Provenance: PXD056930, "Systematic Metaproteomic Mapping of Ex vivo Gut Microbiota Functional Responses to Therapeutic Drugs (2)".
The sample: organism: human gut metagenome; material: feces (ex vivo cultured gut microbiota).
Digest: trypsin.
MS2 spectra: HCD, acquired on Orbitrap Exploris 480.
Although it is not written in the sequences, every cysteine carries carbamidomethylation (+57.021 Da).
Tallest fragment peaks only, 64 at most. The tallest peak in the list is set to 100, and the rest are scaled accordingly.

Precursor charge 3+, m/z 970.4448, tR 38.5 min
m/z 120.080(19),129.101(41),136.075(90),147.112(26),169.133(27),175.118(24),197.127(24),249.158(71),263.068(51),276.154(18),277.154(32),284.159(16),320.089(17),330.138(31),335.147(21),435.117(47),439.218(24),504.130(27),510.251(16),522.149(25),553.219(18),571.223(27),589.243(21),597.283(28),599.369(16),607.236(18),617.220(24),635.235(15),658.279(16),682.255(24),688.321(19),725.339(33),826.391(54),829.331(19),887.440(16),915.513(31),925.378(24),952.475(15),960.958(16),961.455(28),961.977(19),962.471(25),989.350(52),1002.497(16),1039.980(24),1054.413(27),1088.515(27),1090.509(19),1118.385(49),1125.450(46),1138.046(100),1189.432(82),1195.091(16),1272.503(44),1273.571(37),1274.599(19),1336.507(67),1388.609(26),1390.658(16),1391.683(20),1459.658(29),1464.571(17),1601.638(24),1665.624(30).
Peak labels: 147.112 = y1 +K; 276.154 = y2 +E; 439.218 = y3 +Y; 510.251 = y4 +A; 597.283 = y5 +S; 725.339 = y7 +GA; 826.391 = y8 +T; 1088.515 = y10 +YV; 1388.609 = y13 +DGQ; 1459.658 = y14 +A; 960.958 = y18 2+; 1039.980 = y20 2+ +SA; 1138.046 = y22 2+ +PV; 263.068 = b2 +M[+15.9949]D; 320.089 = b3 +G; 435.117 = b4 +D; 522.149 = b5 +S; 635.235 = b6 +L; 129.101 = y1-H2O; 504.130 = b5-H2O; 617.220 = b6-H2O; 607.236 = a6; 284.159 = internal PVS; 120.080 = immonium F; 136.075 = immonium Y; 961.455 = y18 2+ isotope
Best match: M[+15.9949]DGDSLPVSAFADKADGQYVTGASAYEK
Posterior probability: 0.99
Alternative assignments: -
Modifications: oxidation on M1
Formula: C125H189N31O47S
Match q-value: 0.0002
Precursor neutral mass: 2908.313 Da
Likely co-fragmented peptide: YISNQFAECFAM[+15.9949]ECR (2+), giving 175.118 = y1; 277.154 = b2; 335.147 = y2; 829.331 = y6; 1189.432 = y9; 1336.507 = y10; 1464.571 = y11